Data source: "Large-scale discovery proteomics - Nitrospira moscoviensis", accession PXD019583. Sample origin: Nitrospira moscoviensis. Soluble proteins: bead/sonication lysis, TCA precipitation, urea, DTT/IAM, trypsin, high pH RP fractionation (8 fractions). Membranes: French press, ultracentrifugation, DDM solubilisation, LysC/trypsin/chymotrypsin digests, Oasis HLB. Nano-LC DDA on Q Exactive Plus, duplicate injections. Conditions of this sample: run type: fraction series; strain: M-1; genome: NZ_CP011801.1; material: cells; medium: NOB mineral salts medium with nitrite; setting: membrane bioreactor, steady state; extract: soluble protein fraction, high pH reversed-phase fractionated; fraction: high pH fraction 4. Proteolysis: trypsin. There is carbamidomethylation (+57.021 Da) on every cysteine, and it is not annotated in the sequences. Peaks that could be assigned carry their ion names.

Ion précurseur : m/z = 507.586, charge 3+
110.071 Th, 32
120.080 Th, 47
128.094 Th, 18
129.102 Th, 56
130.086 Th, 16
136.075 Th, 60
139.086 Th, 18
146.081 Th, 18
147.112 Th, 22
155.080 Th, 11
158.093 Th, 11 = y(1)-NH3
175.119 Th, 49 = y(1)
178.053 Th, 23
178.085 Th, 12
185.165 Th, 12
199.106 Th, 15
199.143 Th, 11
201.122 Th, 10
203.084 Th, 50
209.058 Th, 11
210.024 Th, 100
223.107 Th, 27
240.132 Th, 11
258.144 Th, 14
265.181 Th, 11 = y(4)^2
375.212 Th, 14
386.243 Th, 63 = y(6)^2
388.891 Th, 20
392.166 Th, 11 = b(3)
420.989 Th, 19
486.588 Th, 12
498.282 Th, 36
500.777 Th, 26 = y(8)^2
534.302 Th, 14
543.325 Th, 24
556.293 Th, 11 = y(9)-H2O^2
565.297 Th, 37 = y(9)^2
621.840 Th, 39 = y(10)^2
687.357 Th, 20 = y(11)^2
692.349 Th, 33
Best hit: M[Oxidation]MIENDLEVVRR
How sure: good, 90%
Alternative assignments: MM[Oxidation]IENDLEVVRR (speculative, 5%)
Too few site-determining ions to place the modification firmly.
PTMs: oxidation on M1
Formula: C62H109N19O21S2
Calculated mass: 1519.7487 Da
Explained intensity: 27%
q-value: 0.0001
Protein: GDP-mannose 4,6-dehydratase (MUR, A0A0K2GG12)
Protein positions: 319-330
Measured neutral mass: 1519.736 Da